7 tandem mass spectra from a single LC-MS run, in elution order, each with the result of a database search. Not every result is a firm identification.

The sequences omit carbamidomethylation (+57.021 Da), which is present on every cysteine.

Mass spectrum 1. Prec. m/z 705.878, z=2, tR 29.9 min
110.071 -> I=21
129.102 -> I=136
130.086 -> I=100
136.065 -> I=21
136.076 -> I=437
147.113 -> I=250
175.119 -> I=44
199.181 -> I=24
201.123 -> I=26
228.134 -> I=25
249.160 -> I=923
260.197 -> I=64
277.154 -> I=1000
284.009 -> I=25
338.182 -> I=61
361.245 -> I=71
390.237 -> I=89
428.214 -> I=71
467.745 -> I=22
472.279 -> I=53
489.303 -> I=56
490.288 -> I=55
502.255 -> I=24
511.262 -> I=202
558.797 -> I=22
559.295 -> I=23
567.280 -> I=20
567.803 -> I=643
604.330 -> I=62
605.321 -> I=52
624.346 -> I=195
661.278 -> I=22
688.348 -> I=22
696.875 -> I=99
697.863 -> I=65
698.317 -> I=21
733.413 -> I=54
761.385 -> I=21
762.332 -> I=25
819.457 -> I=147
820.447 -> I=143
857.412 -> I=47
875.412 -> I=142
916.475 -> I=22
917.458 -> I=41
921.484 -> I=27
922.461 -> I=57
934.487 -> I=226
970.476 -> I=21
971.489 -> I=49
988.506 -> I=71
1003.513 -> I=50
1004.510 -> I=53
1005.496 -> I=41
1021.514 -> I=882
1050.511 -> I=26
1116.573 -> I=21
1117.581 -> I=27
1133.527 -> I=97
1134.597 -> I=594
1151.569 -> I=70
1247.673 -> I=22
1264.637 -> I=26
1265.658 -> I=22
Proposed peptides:
- YLISN(deam)SKDQTIK: 0.60
- YLISNSKDQ(deam)TIK: 0.40
Fragment annotation for the first candidate:
  147.113 y1+
  260.197 y2+
  361.245 y3+
  489.303 y4+
  604.330 y5+
  819.457 y7+
  934.487 y8+
  467.745 y8++
  1021.514 y9+
  511.262 y9++
  1134.597 y10+
  567.803 y10++
  1247.673 y11+
  624.346 y11++
  277.154 b2+
  390.237 b3+
  1050.511 b9+
  1264.637 b11+
  129.102 y1-H2O+
  130.086 y1-NH3+
  472.279 y4-NH3+
  916.475 y8-H2O+
  917.458 y8-NH3+
  1003.513 y9-H2O+
  502.255 y9-H2O++
  1117.581 y10-NH3+
  558.797 y10-H2O++
  559.295 y10-NH3++
  567.280 b10-H2O++
  249.160 a2+
  696.875 parent-H2O++
  201.123 int. IS
  136.076 imm Y
  1004.510 y9-H2O+ 13C

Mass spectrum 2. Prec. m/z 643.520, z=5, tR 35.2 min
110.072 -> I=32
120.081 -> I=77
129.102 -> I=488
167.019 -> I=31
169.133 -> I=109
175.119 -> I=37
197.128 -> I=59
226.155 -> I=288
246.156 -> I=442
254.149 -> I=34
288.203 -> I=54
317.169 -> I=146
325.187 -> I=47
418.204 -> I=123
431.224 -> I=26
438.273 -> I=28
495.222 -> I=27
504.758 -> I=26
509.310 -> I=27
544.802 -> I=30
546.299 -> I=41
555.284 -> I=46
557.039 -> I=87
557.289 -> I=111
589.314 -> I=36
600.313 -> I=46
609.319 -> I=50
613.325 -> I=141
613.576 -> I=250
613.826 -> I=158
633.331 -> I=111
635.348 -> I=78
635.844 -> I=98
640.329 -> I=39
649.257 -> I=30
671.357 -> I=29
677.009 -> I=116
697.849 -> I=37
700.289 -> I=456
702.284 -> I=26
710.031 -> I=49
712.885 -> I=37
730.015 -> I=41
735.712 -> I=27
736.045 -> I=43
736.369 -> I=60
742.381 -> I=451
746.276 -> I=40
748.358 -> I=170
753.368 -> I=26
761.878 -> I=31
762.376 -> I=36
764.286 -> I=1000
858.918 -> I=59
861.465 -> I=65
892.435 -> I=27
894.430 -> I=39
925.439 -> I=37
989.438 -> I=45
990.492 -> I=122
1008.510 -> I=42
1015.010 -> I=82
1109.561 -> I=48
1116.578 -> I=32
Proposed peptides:
- TM(ox)REDDPKPVGALAGHQDGITFIDSKGDAR: 0.99
Modifications: oxidation on M2
Monoisotopic mass: 3212.5520 Da
Fragment annotation:
  175.119 y1+
  246.156 y2+
  418.204 y4+
  546.299 y5+
  633.331 y6+
  317.169 y6++
  748.358 y7+
  431.224 y8++
  1008.510 y9+
  504.758 y9++
  1109.561 y10+
  555.284 y10++
  640.329 y12++
  697.849 y13++
  761.878 y14++
  858.918 y16++
  894.430 y17++
  1015.010 y20++
  677.009 y20+++
  710.031 y21+++
  742.381 y22+++
  649.257 b5+
  764.286 b6+
  989.438 b8+
  495.222 b8++
  990.492 y9-H2O+
  753.368 y14-NH3++
  700.289 b6-CH4SO+
  746.276 b6-H2O+
  925.439 b8-CH4SO+
  169.133 int. PV-CO
  197.128 int. PV
  226.155 int. PK
  254.149 int. PVG
  325.187 int. PVGA
  438.273 int. PVGAL
  509.310 int. PVGALA
  110.072 imm H
  120.081 imm F
  762.376 y14++ 13C

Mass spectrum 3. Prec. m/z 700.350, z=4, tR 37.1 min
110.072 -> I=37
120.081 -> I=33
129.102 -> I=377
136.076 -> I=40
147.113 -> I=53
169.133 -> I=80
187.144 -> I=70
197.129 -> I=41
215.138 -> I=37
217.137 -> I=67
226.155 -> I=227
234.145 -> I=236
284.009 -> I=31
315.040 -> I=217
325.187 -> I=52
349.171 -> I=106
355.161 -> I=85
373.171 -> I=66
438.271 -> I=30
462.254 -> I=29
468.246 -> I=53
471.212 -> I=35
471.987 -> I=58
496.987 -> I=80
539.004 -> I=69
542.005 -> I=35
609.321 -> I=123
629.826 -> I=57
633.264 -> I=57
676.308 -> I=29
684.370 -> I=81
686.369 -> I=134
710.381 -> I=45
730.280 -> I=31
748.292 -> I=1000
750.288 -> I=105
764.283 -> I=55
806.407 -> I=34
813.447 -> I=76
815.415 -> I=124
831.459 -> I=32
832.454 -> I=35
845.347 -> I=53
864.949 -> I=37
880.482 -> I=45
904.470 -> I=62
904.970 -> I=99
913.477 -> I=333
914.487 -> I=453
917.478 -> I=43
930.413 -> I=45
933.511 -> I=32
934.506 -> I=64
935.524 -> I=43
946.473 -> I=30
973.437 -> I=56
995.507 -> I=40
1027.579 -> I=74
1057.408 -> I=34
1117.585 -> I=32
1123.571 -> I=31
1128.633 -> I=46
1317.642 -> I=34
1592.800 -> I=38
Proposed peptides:
- TMREDDPKPVGALAGHQDGITFIDSK: 0.99
Modifications: none
Monoisotopic mass: 2797.3705 Da
Fragment annotation:
  147.113 y1+
  234.145 y2+
  349.171 y3+
  462.254 y4+
  609.321 y5+
  710.381 y6+
  880.482 y8+
  995.507 y9+
  1123.571 y10+
  1317.642 y12+
  815.415 y16++
  864.949 y17++
  913.477 y18++
  684.370 y20+++
  633.264 b5+
  748.292 b6+
  845.347 b7+
  973.437 b8+
  129.102 y1-H2O+
  806.407 y16-H2O++
  904.470 y18-H2O++
  904.970 y18-NH3++
  730.280 b6-H2O+
  169.133 int. PV-CO
  187.144 int. IT-CO
  197.129 int. PV
  215.138 int. IT
  226.155 int. PK
  325.187 int. PVGA
  438.271 int. PVGAL
  110.072 imm H
  120.081 imm F

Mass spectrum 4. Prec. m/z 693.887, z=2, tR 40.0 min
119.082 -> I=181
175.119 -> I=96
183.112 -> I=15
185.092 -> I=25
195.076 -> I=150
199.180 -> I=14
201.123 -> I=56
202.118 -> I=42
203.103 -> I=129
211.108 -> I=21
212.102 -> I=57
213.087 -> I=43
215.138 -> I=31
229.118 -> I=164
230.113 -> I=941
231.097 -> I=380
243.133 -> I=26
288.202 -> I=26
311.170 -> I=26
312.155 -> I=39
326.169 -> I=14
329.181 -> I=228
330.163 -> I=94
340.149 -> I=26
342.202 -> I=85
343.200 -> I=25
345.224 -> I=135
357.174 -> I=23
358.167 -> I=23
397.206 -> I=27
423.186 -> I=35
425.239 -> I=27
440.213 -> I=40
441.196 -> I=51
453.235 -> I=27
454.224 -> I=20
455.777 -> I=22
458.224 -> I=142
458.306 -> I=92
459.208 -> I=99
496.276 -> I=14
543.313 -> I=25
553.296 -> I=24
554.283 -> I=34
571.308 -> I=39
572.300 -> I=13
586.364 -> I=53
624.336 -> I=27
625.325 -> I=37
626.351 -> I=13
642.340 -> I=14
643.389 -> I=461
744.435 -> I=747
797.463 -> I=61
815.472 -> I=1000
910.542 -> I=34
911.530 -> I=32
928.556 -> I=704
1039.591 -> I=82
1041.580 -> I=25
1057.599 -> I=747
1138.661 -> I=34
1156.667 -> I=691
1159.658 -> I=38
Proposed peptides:
- TQVELATGQLGLR with an M+1 precursor: 0.90
Modifications: none
Monoisotopic mass: 1384.7674 Da
Fragment annotation:
  175.119 y1+
  288.202 y2+
  345.224 y3+
  458.306 y4+
  586.364 y5+
  643.389 y6+
  744.435 y7+
  815.472 y8+
  928.556 y9+
  1057.599 y10+
  1156.667 y11+
  230.113 b2+
  329.181 b3+
  458.224 b4+
  571.308 b5+
  642.340 b6+
  797.463 y8-H2O+
  910.542 y9-H2O+
  911.530 y9-NH3+
  455.777 y9-H2O++
  1039.591 y10-H2O+
  1138.661 y11-H2O+
  212.102 b2-H2O+
  213.087 b2-NH3+
  311.170 b3-H2O+
  312.155 b3-NH3+
  440.213 b4-H2O+
  441.196 b4-NH3+
  553.296 b5-H2O+
  554.283 b5-NH3+
  624.336 b6-H2O+
  202.118 a2+
  543.313 a5+
  201.123 int. VE-CO
  211.108 int. VE-H2O
  215.138 int. EL-CO
  229.118 int. VE
  243.133 int. EL
  342.202 int. VEL
  357.174 int. QVE

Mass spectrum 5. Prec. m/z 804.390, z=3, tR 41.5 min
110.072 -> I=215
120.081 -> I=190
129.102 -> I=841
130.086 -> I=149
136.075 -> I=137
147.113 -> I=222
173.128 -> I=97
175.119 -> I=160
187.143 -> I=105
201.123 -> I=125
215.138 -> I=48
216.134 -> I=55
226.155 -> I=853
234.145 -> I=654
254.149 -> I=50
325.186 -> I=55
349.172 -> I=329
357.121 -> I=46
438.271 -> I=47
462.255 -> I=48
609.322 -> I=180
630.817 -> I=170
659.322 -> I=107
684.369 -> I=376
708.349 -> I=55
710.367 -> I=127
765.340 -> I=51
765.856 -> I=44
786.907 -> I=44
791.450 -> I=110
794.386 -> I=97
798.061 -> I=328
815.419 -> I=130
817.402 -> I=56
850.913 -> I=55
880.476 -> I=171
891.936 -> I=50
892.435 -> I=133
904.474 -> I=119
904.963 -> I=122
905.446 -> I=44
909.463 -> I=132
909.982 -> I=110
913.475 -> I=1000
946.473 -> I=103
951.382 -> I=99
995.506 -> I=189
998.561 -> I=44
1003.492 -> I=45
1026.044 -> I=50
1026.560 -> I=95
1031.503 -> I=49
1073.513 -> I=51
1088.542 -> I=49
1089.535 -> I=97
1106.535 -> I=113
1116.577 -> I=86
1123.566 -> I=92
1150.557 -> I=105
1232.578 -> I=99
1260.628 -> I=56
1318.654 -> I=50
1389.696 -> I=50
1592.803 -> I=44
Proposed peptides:
- EDDPKPVGALAGHQDGITFIDSK with an M+1 precursor: 0.90
Modifications: none
Monoisotopic mass: 2409.1812 Da
Fragment annotation:
  147.113 y1+
  234.145 y2+
  349.172 y3+
  462.255 y4+
  609.322 y5+
  710.367 y6+
  880.476 y8+
  995.506 y9+
  1123.566 y10+
  1260.628 y11+
  630.817 y11++
  659.322 y12++
  786.907 y15++
  815.419 y16++
  913.475 y18++
  1026.044 y20++
  684.369 y20+++
  1150.557 b12+
  708.349 b14++
  765.856 b15++
  794.386 b16++
  850.913 b17++
  1031.503 b20++
  129.102 y1-H2O+
  130.086 y1-NH3+
  216.134 y2-H2O+
  1106.535 y10-NH3+
  904.474 y18-H2O++
  904.963 y18-NH3++
  892.435 b18-H2O++
  798.061 parent-H2O+++
  187.143 int. IT-CO
  215.138 int. IT
  226.155 int. PK
  254.149 int. PVG
  325.186 int. PVGA
  438.271 int. PVGAL
  110.072 imm H
  120.081 imm F

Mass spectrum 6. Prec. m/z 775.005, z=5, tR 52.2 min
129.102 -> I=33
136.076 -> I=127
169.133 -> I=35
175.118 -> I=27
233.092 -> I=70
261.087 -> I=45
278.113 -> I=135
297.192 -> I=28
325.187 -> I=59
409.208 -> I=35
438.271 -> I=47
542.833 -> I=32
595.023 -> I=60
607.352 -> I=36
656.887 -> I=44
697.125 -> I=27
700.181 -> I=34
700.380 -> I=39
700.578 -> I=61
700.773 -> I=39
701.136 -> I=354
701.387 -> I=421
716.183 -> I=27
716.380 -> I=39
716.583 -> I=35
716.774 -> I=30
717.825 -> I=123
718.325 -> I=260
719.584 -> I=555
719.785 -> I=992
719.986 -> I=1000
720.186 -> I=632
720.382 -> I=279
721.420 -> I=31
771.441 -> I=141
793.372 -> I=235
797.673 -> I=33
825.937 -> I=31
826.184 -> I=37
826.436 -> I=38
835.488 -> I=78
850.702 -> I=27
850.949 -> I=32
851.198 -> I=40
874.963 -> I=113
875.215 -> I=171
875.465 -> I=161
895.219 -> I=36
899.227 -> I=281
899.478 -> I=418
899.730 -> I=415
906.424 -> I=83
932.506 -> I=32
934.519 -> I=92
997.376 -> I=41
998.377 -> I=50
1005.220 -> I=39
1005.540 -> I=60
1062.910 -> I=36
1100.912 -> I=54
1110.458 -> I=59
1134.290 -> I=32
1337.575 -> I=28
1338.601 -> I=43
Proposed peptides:
- YNPPVDATPDTRELEFNEIKTQVELATGQLGLRR: 0.90
Modifications: none
Monoisotopic mass: 3869.9912 Da
Fragment annotation:
  175.118 y1+
  542.833 y10++
  607.352 y11++
  656.887 y12++
  771.441 y14++
  835.488 y15++
  595.023 y16+++
  934.519 y24+++
  1100.912 y29+++
  719.584 y32^5
  278.113 b2+
  261.087 b2-NH3+
  136.076 imm Y
  719.785 y32^5 13C
  719.986 y32^5 13C2
  720.186 y32^5 13C3

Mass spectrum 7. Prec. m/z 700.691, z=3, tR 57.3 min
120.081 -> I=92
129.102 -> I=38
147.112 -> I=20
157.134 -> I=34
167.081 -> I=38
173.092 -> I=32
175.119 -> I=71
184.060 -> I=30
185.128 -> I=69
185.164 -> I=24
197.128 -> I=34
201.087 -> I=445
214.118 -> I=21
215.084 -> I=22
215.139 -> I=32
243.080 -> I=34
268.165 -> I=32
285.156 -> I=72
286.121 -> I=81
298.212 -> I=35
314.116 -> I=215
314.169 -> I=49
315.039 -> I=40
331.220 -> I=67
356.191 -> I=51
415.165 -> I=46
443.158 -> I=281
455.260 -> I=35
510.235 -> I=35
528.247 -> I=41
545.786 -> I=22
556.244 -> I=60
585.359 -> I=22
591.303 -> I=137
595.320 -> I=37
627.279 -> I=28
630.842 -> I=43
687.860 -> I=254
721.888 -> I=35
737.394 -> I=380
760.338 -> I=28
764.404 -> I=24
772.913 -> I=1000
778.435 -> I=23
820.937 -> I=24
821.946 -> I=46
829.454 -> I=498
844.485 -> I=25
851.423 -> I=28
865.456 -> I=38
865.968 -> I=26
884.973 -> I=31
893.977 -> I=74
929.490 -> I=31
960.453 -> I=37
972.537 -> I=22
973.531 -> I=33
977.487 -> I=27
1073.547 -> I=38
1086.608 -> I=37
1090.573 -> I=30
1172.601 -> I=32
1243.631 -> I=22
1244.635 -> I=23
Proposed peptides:
- (pyro)-QMAEIAVNAVLTVADMERR: 0.99
Modifications: cyclisation to pyroglutamate on the N-terminus
Monoisotopic mass: 2099.0503 Da
Fragment annotation:
  175.119 y1+
  331.220 y2+
  591.303 y4+
  977.487 y8+
  1090.573 y9+
  545.786 y9++
  595.320 y10++
  630.842 y11++
  687.860 y12++
  737.394 y13++
  772.913 y14++
  829.454 y15++
  893.977 y16++
  929.490 y17++
  243.080 b2+
  314.116 b3+
  443.158 b4+
  556.244 b5+
  627.279 b6+
  760.338 y6-NH3+
  960.453 y8-NH3+
  1073.547 y9-NH3+
  1172.601 y10-NH3+
  764.404 y14-NH3++
  820.937 y15-NH3++
  884.973 y16-H2O++
  215.084 a2+
  286.121 a3+
  415.165 a4+
  528.247 a5+
  157.134 int. IA-CO
  173.092 int. AE-CO
  185.128 int. IA
  197.128 int. LT-H2O
  201.087 int. AE
  214.118 int. VN
  215.139 int. LT
  285.156 int. AVN
  314.169 int. AEI
  356.191 int. AVNA

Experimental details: The analysed material came from Homo sapiens. enzyme=trypsin. Note that fragmentation was by HCD.